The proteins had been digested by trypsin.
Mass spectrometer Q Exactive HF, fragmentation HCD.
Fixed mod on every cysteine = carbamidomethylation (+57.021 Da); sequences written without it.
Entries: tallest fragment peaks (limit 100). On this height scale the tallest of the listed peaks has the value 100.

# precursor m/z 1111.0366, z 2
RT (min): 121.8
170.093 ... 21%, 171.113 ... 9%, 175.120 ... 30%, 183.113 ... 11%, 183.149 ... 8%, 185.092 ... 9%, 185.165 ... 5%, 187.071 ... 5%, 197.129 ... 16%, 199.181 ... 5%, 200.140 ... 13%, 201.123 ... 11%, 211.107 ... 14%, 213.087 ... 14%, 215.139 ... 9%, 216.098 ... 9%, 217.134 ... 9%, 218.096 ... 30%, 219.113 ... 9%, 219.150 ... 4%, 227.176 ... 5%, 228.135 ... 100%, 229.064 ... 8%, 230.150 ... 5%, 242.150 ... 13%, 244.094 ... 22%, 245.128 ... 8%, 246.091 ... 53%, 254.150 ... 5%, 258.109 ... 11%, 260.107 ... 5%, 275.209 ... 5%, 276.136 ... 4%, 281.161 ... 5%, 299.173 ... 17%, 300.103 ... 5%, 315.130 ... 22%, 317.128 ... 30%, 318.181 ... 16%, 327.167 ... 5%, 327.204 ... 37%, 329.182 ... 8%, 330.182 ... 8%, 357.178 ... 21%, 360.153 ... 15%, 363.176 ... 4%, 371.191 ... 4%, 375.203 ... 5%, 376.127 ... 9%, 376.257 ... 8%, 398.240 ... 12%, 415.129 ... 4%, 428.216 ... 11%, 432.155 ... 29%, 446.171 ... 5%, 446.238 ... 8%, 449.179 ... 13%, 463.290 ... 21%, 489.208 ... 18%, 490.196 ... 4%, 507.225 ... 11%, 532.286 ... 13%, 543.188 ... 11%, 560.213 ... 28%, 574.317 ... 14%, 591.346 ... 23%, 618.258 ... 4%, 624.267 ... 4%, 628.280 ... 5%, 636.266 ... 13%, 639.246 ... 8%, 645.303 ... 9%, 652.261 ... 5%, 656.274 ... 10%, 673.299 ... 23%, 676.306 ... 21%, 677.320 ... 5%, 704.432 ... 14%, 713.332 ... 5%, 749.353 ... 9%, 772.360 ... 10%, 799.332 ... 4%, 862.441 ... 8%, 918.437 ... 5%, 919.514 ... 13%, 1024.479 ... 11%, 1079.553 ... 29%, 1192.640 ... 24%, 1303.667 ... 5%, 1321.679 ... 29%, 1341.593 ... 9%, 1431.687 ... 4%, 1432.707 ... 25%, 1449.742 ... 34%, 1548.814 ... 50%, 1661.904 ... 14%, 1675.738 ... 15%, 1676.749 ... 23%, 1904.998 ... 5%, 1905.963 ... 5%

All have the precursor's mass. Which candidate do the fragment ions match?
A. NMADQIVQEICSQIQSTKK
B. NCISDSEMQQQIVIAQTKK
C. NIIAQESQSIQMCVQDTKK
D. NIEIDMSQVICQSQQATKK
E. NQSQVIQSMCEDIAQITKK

A, namely NMADQIVQEICSQIQSTKK. Matched ions (b and y): 19 for A, 2 for B, 3 for C, 5 for D and 2 for E.

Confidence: 99%
Peak annotations:
* 187.071 = int(AD)
* 200.140 = int(VQ-CO)
* 216.098 = int(SQ)
* 218.096 = a2
* 228.135 = int(VQ)
* 229.064 = b2-NH3
* 230.150 = int(TK)
* 242.150 = int(QI)
* 244.094 = int(DQ)
* 246.091 = b2
* 258.109 = int(QE)
* 275.209 = y2
* 300.103 = b3-NH3
* 315.130 = int(ADQ)
* 317.128 = b3
* 329.182 = int(SQI)
* 357.178 = int(DQI)
* 371.191 = int(QEI)
* 376.127 = int(CSQ)
* 376.257 = y3
* 415.129 = b4-NH3
* 428.216 = int(ADQI)
* 432.155 = b4
* 446.171 = int(MADQ)
* 463.290 = y4
* 490.196 = int(EICS)
* 543.188 = b5-NH3
* 560.213 = b5
* 574.317 = y5-NH3
* 591.346 = y5
* 645.303 = a6
* 656.274 = b6-NH3
* 673.299 = b6
* 704.432 = y6
* 772.360 = b7
* 919.514 = y8
* 1079.553 = y9
* 1192.640 = y10
* 1303.667 = y11-H2O
* 1321.679 = y11
* 1432.707 = y12-NH3
* 1449.742 = y12
* 1548.814 = y13
* 1661.904 = y14
* 1904.998 = y16